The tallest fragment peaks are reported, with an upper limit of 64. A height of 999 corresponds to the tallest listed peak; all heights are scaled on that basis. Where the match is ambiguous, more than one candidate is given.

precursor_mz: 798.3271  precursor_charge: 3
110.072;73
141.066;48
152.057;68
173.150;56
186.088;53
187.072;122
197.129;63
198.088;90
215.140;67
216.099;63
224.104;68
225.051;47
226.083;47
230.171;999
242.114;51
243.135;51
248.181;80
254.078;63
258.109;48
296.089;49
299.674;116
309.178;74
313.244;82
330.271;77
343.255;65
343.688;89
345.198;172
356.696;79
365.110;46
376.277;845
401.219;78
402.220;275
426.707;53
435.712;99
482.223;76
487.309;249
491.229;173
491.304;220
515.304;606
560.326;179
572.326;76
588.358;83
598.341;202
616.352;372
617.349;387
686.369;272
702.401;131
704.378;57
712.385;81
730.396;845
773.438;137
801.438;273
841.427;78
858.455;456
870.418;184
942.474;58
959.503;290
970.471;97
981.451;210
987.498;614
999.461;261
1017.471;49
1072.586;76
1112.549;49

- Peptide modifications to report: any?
  Yes. To report: a TMT 6/10/11-plex tag on the N-terminus, phosphorylation on S11, phosphorylation on S13, phosphorylation on S15 and a TMT 6/10/11-plex tag on K17.

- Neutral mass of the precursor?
  Applying (m/z − 1.00728) × 3 yields 2391.959 Da.

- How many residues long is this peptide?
  It contains 17 residues.

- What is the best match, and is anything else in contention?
  (tmt)-DGLTNAGELES(ph)DS(ph)GS(ph)DK(tmt)
Posterior probability: 0.99

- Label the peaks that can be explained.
  230.171 = whole tag; 376.277 = y1; 730.396 = b5; 987.498 = b8; 515.304 = b3; 858.455 = b7; 617.349 = y4-H3PO4; 616.352 = b4; 959.503 = a8; 402.220 = b2; 801.438 = b6; 487.309 = a3; 491.304 = y2; 598.341 = b4-H2O; 560.326 = y3-H3PO4; 345.198 = b1; 773.438 = a6; 702.401 = a5; 187.072 = internal GE; 970.471 = b8-NH3; 198.088 = internal TN-H2O; 588.358 = a4; 712.385 = b5-H2O; 841.427 = b7-NH3; 309.178 = y4-H3PO4 2+; 215.140 = internal LT; 216.099 = internal TN; 197.129 = internal LT-H2O; 186.088 = internal NA; 243.135 = internal EL; 258.109 = internal AGE